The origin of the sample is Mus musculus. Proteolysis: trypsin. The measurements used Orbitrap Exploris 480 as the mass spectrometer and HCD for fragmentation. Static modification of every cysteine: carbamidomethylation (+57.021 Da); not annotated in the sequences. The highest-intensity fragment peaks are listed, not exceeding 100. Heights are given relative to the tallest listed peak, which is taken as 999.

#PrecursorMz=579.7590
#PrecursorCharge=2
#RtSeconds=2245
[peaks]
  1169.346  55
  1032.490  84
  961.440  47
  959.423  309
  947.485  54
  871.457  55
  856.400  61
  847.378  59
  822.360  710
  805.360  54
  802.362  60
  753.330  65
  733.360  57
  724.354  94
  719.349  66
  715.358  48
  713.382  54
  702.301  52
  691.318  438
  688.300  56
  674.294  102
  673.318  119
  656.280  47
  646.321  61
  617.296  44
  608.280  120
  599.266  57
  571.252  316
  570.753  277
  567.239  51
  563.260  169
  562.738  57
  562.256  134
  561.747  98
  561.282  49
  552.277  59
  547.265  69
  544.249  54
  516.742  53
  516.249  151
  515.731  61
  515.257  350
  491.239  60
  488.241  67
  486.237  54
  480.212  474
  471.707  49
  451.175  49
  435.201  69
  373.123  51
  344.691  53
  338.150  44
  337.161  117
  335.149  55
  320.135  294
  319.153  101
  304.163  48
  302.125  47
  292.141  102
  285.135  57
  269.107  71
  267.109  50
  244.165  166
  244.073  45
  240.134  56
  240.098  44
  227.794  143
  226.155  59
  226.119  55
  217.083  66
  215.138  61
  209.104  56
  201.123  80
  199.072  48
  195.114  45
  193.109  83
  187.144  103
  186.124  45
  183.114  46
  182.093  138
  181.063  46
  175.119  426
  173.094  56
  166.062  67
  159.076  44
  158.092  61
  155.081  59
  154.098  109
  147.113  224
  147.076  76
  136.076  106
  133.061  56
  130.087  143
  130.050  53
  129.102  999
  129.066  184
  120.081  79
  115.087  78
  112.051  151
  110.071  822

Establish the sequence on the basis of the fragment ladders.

The precursor, m/z 579.7590 with charge state 2+, has neutral mass 1157.503 Da.

y ladder from the C-terminus, baseline water + proton = 19.018:
y1 175.119: +156.101 = R
y2 304.163: +129.044 = E
y3 435.201: +131.038 = M
y4 563.260: +128.059 = Q
y5 691.318: +128.058 = Q
y6 822.360: +131.042 = M
y7 959.423: +137.063 = H
Between the last y ion and the whole peptide (MH+): 199.09 = a gap (could be A + Q, in either order)

Sequence with mass gaps: [gap 199.09]HMQQMER.

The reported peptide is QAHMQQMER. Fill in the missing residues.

Gap 199.09 -> QA (199.096)
Calculated mass 1157.507 Da; observed 1157.503 Da.

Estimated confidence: high
Annotated peaks: y1 at 175.119 | y2 at 304.163 | y3 at 435.201 | y4 at 563.260 | y5 at 691.318 | y6 at 822.360 | y7 at 959.423 | y7^2 at 480.212 | y8^2 at 515.731 | b3 at 337.161 | y1-NH3 at 158.092 | y5-NH3 at 674.294 | b2-H2O at 182.093 | b3-H2O at 319.153 | b3-NH3 at 320.135 | b4-NH3 at 451.175 | parent-H2O^2 at 570.753 | parent-NH3^2 at 571.252 | int. AH at 209.104 | int. HM at 269.107 | Imm-H at 110.071